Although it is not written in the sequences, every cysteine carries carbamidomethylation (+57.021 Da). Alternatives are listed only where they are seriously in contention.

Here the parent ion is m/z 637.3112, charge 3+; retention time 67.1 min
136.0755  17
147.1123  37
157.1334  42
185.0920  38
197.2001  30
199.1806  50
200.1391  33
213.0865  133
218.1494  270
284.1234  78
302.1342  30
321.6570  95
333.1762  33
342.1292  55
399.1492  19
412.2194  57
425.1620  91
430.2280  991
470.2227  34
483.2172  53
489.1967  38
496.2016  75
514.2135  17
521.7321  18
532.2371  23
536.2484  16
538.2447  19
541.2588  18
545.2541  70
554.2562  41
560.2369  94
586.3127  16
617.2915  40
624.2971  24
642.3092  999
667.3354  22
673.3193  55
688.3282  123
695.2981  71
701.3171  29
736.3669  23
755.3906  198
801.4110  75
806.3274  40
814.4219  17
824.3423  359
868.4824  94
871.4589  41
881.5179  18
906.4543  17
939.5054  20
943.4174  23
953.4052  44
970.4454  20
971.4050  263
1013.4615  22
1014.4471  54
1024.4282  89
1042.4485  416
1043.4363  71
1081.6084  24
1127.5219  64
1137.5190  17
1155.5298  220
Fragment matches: 147.1123 = y1 | 218.1494 = y2 | 333.1762 = y3 | 430.2280 = y4 | 545.2541 = y5 | 642.3092 = y6 | 321.6570 = y6^2 | 755.3906 = y7 | 868.4824 = y8 | 939.5054 = y9 | 483.2172 = b5 | 695.2981 = b7 | 824.3423 = b8 | 971.4050 = b9 | 1042.4485 = b10 | 521.7321 = b10^2 | 1155.5298 = b11 | 200.1391 = y2-H2O | 412.2194 = y4-H2O | 624.2971 = y6-H2O | 806.3274 = b8-H2O | 953.4052 = b9-H2O | 1024.4282 = b10-H2O | 1137.5190 = b11-H2O | 943.4174 = a9 | 1014.4471 = a10 | 185.0920 = PD-CO internal | 213.0865 = PD internal | 284.1234 = PDA internal | 342.1292 = PDE internal | 399.1492 = DPDA internal | 470.2227 = KPDE internal | 489.1967 = PDEF internal | 496.2016 = PDPDA internal | 560.2369 = PDEFA internal | 673.3193 = PDEFAI internal
Assignment: [-18.0106]-EGDAKPDEFAIIPDPDAK, 70%

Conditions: The sample analysed here came from Sordaria macrospora. The sample: strain: R19027 (wild type); genotype: wild type; genome: PRJNA391581; material: mycelium; time: 7 days; medium: BMM liquid medium; method: trypsin digestion, pH 8. The sample was digested using trypsin.